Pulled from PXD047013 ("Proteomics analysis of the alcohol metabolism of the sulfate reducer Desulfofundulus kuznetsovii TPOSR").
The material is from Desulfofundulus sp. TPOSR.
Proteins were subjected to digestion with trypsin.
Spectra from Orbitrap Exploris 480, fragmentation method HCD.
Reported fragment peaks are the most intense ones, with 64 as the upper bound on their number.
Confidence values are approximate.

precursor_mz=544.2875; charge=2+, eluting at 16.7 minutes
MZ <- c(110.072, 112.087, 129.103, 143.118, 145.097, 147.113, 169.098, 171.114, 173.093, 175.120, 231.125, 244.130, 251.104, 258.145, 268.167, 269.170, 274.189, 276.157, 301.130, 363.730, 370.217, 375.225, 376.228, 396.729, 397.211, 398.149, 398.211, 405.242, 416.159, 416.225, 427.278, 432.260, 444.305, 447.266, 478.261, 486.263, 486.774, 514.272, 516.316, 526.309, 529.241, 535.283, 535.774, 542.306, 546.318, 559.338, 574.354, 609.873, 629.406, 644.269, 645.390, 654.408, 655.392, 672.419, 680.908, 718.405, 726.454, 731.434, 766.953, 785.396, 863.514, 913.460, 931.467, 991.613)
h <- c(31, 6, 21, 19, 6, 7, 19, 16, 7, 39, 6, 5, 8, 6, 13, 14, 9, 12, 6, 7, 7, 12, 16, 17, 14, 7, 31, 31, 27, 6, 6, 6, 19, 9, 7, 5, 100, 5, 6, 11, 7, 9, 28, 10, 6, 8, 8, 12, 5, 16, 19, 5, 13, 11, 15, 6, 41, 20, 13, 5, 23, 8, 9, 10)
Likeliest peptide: DYHLDLRR (secure)
Mods: none; Formula: C47H74N16O14; Mass error: +3.1 ppm; Explained intensity: 46%; Backbone bonds with an ion: 6 of 7; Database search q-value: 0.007; Order not fixed by the main ion series: L6-R7
Assigned peaks: 175.120 [y_1], 444.305 [y_3], 559.338 [y_4], 672.419 [y_5], 405.242 [y_6 2+], 486.774 [y_7 2+], 416.159 [b_3], 529.241 [b_4], 644.269 [b_5], 913.460 [b_7], 427.278 [y_3-NH3], 542.306 [y_4-NH3], 654.408 [y_5-H2O], 655.392 [y_5-NH3], 396.729 [y_6-NH3 2+], 478.261 [y_7-NH3 2+], 398.149 [b_3-H2O], 251.104 [a_2], 535.283 [parent-H2O 2+], 535.774 [parent-NH3 2+], 301.130 [internal-YH], 110.072 [imm H], 112.087 [imm R-NH3]
Probable second peptide in the scan: VATAAAGVKHPLLEVR, 3+, precursor 544.66. Ions: 171.114 [b_2], 274.189 [y_2], 516.316 [y_4], 726.454 [y_6], 863.514 [y_7], 991.613 [y_8]